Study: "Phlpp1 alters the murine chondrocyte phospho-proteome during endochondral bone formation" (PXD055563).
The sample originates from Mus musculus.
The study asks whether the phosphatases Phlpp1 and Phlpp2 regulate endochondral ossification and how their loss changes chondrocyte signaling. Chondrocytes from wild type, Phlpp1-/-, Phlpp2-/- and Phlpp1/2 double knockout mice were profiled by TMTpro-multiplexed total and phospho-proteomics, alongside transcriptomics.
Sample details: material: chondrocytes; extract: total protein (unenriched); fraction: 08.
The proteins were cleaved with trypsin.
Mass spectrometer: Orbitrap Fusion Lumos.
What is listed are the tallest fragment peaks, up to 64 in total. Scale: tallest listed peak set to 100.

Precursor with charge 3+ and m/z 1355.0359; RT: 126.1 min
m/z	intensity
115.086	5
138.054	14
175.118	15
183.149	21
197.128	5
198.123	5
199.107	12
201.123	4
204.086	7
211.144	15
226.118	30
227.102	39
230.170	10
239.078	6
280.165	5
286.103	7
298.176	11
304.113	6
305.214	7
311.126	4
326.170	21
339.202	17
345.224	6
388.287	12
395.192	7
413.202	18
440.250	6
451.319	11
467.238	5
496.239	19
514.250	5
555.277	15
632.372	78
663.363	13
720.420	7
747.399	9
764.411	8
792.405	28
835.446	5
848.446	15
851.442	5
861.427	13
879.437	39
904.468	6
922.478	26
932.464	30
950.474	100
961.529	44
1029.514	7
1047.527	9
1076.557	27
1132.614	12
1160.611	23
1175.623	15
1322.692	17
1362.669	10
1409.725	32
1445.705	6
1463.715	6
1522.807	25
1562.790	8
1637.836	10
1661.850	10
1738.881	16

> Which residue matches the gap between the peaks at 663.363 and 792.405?
The two peaks differ by 129.042; this matches glutamate (E), residue mass 129.043.

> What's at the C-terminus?
Arginine, symbol R.

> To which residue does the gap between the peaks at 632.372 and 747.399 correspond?
The two peaks differ by 115.027; this matches aspartate (D), residue mass 115.027.

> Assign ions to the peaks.
950.474  b6
632.372  y6
961.529  y9
227.102  int(PE)
879.437  b5
1409.725  y13
226.118  int(PQ)
932.464  b6-H2O
792.405  b4
1076.557  y10
922.478  a6
1522.807  y14
1160.611  b8
183.149  int(PI-CO)
326.170  int(VPE)
413.202  int(PISD)
1322.692  y12
339.202  int(PQL)
1738.881  y16
848.446  y8
1175.623  y11
555.277  int(PQLTD)
175.118  y1
211.144  int(PI)
861.427  b5-H2O
663.363  b3
1132.614  a8
199.107  int(PE-CO)
298.176  int(PIS)
1661.850  b13
1637.836  y15
1362.669  b10
747.399  y7
1047.527  b7
1562.790  b12
764.411  a4
286.103  int(SDT-H2O)
720.420  int(K[TMTpro]ESA)
305.214  tag ion
1029.514  b7-H2O
1445.705  b11-H2O
304.113  int(SDT)
440.250  int(PQLT)
345.224  y3
1463.715  b11
851.442  a5
514.250  int(PISDT)
280.165  int(PIS-H2O)
197.128  int(VP)
198.123  int(PQ-CO)
201.123  int(IS)

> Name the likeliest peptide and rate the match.
DDK[TMTpro]ESAPISDTVVPEVPQLTDLSFVDITDSSIGLR (high)

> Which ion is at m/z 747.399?
m/z 747.399 is labelled y7, which refers to the last 7 residues (DSSIGLR), charge 1+.